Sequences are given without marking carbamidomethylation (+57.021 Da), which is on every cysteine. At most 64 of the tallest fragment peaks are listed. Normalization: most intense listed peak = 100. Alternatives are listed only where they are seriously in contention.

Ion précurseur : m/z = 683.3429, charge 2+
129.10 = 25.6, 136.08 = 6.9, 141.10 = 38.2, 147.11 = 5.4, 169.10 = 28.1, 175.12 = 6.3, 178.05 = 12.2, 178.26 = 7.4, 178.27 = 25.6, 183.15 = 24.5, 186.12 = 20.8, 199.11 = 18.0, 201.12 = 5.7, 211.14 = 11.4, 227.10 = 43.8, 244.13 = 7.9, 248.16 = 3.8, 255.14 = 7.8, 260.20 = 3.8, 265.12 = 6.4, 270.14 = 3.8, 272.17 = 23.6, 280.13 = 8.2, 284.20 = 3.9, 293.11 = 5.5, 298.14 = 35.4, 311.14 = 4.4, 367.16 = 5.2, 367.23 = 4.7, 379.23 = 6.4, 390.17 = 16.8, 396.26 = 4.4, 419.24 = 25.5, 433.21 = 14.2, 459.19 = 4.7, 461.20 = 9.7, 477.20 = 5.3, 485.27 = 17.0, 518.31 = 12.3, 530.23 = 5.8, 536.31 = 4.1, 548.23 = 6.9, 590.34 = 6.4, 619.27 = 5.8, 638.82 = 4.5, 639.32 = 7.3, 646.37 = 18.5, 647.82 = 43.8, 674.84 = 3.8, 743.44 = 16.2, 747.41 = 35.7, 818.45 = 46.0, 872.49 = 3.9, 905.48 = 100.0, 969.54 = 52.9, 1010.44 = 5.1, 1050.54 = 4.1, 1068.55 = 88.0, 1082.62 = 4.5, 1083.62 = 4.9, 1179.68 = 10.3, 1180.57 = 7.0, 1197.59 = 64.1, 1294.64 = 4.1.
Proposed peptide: APEYSATQVFPR (near certain)
Elemental formula: C62H92N16O19
Matched intensity: 70%
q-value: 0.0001
Source protein: Tubulin-specific chaperone D (TBCD, A0A096NTQ7)
Observed mass: 1364.671 Da
Marked peaks: 905.48 y8, 1068.55 y9, 1197.59 y10, 818.45 y7, 647.82 y11++, 227.10 int. PE, 141.10 a2, 747.41 y6, 298.14 b3, 169.10 b2, 419.24 y3, 272.17 y2, 646.37 y5, 199.11 int. PE-CO, 390.17 int. PEY, 433.21 a4, 518.31 y4, 461.20 b4, 280.13 b3-H2O, 255.14 y2-NH3, 1180.57 y10-NH3, 548.23 b5, 136.08 Y immonium, 265.12 int. EY-CO, 175.12 y1, 530.23 b5-H2O, 619.27 b6, 293.11 int. EY, 477.20 int. PEYS, 638.82 y11-H2O++, 1294.64 y11, 1050.54 y9-H2O, 270.14 a3
Probably mixed in: GKPLPEPVLWTK/2 at m/z 682.90, with 147.11 y1, 186.12 b2, 248.16 y2, 396.26 b4, 743.44 y6, 872.49 y7, 969.54 y8, 1082.62 y9, 1179.68 y10

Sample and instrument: Recorded for this sample: organism: Papio (baboon). Proteolytic enzyme: trypsin. Fragment spectra were generated by HCD and measured on Orbitrap Fusion Lumos.